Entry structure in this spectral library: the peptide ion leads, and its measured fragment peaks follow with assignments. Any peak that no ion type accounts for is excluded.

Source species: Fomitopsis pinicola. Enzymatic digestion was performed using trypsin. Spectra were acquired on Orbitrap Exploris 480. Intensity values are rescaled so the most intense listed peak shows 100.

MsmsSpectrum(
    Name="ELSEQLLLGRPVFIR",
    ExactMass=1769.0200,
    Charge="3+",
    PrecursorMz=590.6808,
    masses=[120.081,175.119,215.139,422.762,479.305,479.804,535.843,592.389,631.393,647.900,648.406,656.419,656.917,720.937,764.454],
    heights=[36,22,84,15,15,17,36,55,22,15,17,44,46,39,100],
    annotation=["immonium F","y1","a2","y7^2","y8^2","y8^2 13C","y9^2","y10^2","y5","y11-NH3^2","y11-NH3^2 13C","y11^2","y11^2 13C","y12^2","y13^2"]
)
Match probability: 99%

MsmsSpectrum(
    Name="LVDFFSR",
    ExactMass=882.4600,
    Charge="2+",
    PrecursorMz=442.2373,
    masses=[120.081,175.119,185.165,556.290,671.313,770.385],
    heights=[52,44,100,29,84,29],
    annotation=["immonium F","y1","a2","y4","y5","y6"]
)
Match probability: 99%